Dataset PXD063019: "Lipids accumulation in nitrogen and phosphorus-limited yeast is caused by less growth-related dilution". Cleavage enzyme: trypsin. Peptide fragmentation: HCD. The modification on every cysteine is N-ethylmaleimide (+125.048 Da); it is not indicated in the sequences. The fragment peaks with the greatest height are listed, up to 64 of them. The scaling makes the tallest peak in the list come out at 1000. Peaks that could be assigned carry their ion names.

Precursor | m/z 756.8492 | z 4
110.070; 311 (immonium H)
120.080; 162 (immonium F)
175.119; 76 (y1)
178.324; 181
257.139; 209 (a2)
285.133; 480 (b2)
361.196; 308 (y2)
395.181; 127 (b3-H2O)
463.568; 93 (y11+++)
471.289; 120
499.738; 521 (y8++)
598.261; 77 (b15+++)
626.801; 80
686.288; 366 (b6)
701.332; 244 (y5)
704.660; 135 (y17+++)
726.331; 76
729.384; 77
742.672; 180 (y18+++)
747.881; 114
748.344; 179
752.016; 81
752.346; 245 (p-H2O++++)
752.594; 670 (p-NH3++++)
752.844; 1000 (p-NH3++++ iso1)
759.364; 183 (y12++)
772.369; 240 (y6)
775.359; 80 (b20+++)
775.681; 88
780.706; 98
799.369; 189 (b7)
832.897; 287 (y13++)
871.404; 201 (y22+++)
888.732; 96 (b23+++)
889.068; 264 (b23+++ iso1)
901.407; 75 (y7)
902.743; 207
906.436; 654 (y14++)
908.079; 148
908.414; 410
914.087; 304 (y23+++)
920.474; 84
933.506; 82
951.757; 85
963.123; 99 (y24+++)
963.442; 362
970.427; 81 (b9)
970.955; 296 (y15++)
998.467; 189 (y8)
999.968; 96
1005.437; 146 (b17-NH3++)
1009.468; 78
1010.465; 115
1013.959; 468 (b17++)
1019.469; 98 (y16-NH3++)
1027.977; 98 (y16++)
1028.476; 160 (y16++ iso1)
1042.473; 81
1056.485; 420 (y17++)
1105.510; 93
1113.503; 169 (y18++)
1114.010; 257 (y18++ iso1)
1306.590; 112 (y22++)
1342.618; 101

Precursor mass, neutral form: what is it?
3023.368 Da [(m/z − 1.00728) × 4].

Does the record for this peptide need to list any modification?
None.

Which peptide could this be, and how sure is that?
HFQGTDLNGNEFFERPHPEAPNEWR
Match probability: 0.99

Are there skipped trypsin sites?
None were missed.

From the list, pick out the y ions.
y1, y2, y5, y6, y7, y8, y11, y12, y13, y14, y15, y16, y17, y18, y22, y23 and y24.